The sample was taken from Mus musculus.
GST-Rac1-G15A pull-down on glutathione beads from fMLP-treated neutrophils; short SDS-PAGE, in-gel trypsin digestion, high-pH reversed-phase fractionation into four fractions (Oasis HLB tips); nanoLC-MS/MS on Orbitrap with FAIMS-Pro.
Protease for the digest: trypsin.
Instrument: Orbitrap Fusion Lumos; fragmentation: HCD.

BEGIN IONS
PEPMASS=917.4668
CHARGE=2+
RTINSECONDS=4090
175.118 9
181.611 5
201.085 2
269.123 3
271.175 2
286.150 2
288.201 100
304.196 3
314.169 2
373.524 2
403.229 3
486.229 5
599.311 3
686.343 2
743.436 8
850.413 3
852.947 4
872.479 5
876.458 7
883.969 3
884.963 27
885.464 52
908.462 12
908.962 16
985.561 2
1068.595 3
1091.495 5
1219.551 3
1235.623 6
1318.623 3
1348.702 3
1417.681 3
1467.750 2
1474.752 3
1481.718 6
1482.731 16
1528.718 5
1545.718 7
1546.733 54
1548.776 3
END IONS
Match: ERAEISM(diox)LEGAVLDIR [90%]
Mods: dioxidation on M7
Calculated monoisotopic mass: 1832.9302 Da
Matched intensity: 65%
Species: Schistosoma japonicum
Fragment annotation:
* 175.118 = y1
* 201.085 = int(AE)
* 269.123 = b2-NH3
* 271.175 = y2-NH3
* 286.150 = b2
* 288.201 = y2
* 314.169 = int(AEI)
* 403.229 = y3
* 486.229 = b4
* 599.311 = b5
* 686.343 = b6
* 743.436 = y7
* 852.947 = y15 2+
* 872.479 = y8
* 908.462 = p-H2O 2+
* 908.962 = p-NH3 2+
* 985.561 = y9
* 1091.495 = b9
* 1219.551 = b11
* 1235.623 = y11
* 1318.623 = b12
* 1348.702 = y12
* 1528.718 = b14-H2O
* 1546.733 = b14
* 1548.776 = y14